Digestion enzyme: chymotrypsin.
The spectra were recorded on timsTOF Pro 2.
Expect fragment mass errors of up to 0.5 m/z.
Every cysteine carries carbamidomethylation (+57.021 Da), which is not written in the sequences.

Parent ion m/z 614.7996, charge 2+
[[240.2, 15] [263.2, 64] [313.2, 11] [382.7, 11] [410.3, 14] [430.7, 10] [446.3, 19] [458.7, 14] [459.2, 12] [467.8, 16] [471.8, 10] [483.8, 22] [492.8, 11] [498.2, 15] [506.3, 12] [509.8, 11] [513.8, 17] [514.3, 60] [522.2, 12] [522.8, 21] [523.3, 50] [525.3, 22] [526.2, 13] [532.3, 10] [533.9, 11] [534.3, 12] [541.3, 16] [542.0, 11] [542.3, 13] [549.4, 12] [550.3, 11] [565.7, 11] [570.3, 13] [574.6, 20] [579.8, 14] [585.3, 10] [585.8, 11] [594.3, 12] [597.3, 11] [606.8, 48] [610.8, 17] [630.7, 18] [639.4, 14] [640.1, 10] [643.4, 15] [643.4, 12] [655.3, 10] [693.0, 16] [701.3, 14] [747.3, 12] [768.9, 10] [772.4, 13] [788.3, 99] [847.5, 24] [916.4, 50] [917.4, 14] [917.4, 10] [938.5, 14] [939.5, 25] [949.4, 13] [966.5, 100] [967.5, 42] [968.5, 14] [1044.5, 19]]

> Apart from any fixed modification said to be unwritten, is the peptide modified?
No, nothing to report.

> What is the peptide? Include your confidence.
AIQKSDEGHPF
How sure: very high, 99%

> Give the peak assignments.
ion	m/z
y2	263.2
b3	313.2
y8^2	458.7
y9^2	522.8
b6	643.4
y6	701.3
b7	772.4
y7	788.3
y8	916.4
y8 M+1	917.4
b9-NH3	949.4
b9	966.5
b9 M+1	967.5
y9	1044.5

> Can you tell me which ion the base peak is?
m/z 966.5 is identified as b9, representing the first 9 residues (AIQKSDEGH), charge 1+.

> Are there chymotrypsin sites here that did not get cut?
No, none.